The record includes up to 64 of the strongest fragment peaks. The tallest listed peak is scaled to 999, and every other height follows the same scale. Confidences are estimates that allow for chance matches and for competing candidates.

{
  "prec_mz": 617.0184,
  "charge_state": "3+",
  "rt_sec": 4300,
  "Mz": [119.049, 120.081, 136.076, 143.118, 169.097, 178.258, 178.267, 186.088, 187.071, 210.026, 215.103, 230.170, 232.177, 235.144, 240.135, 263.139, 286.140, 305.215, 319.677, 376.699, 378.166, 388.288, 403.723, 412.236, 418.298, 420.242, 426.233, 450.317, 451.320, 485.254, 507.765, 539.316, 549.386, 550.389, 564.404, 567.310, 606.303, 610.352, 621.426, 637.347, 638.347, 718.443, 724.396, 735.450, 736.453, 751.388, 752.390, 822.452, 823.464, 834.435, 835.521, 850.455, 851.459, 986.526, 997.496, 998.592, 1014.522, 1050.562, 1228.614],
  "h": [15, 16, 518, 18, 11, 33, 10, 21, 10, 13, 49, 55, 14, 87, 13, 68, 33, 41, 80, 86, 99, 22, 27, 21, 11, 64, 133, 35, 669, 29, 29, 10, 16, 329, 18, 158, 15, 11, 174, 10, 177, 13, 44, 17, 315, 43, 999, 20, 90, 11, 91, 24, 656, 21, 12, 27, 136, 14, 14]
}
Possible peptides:
* (tmtpro)-DFANVYVDAVK(tmtpro) - 99%
Modified residues: a TMTpro tag on the N-terminus and a TMTpro tag on K11
Cleavages seen: 10 of 10
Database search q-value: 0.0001
Protein match: Apolipoprotein A-I (Apoa1, Q00623)
Protein's organism: Mus musculus
Explained peaks: y1 (451.32), y2 (550.39), y3 (621.43), y4 (736.45), y5 (835.52), y6 (998.59), b1 (420.24), b2 (567.31), b3 (638.35), b4 (752.39), b5 (851.46), b6 (1014.52), b8 (1228.61), y4-H2O (718.44), b5-NH3 (834.44), b6-NH3 (997.50), a2 (539.32), a3 (610.35), a4 (724.40), a5 (823.46), a6 (986.53), AN internal (186.09), DA internal (187.07), VD internal (215.10), VY-CO internal (235.14), VY internal (263.14), VDA internal (286.14), YVD internal (378.17), F immonium (120.08), Y immonium (136.08), tag ion (305.22)

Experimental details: In terms of species, the sample is from Mus musculus. Peptides were generated by digestion with trypsin. The peptide ions were fragmented by HCD; the mass spectrometer was Orbitrap Fusion Lumos.